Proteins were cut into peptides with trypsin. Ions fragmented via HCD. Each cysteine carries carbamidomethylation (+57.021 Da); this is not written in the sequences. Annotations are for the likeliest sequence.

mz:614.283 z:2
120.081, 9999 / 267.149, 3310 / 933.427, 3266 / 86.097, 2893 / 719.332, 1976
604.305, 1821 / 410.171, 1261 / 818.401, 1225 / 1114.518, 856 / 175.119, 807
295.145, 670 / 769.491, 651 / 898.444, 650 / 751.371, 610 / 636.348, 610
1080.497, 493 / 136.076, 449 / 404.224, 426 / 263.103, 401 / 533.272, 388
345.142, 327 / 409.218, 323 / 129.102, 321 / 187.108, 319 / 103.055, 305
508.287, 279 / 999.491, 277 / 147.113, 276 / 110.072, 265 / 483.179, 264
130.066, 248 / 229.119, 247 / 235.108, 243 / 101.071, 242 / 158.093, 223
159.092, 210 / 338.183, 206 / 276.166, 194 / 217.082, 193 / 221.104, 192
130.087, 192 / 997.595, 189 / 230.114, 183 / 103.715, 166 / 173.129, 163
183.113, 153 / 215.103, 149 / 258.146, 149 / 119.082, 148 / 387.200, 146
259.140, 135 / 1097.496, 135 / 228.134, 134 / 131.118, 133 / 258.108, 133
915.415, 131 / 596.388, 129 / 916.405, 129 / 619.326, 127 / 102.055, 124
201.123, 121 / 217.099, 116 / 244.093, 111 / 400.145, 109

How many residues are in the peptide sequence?
Peptide length = 10 residues.

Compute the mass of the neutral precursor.
1226.551 Da [(m/z − 1.00728) × 2].

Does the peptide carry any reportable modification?
No, none to report.

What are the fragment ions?
y1 +R 175.12 | y2 +T 276.17 | y3 +Q 404.22 | y4 +E 533.27 | y5 +A 604.31 | y6 +D 719.33 | y7 +V 818.40 | y8 +D 933.43 | y9 +F 1080.50 | b2 +FF 295.15 | b3 +D 410.17 | y1-NH3 158.09 | y2-NH3 259.14 | y3-NH3 387.20 | y8-H2O 915.42 | y8-NH3 916.41 | a2 267.15 | DV-CO internal 187.11 | DV internal 215.10 | QT internal 230.11 | FD-CO internal 235.11 | EQ internal 258.11 | FD internal 263.10 | imm. Q 101.07 | imm. E 102.06 | imm. F 120.08

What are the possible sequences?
{"FFDVDAEQTR": "90%"}

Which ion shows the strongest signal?
The peak at m/z 120.081 is assigned to imm. F, which represents the immonium ion of phenylalanine.

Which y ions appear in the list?
y1, y2, y3, y4, y5, y6, y7, y8 and y9.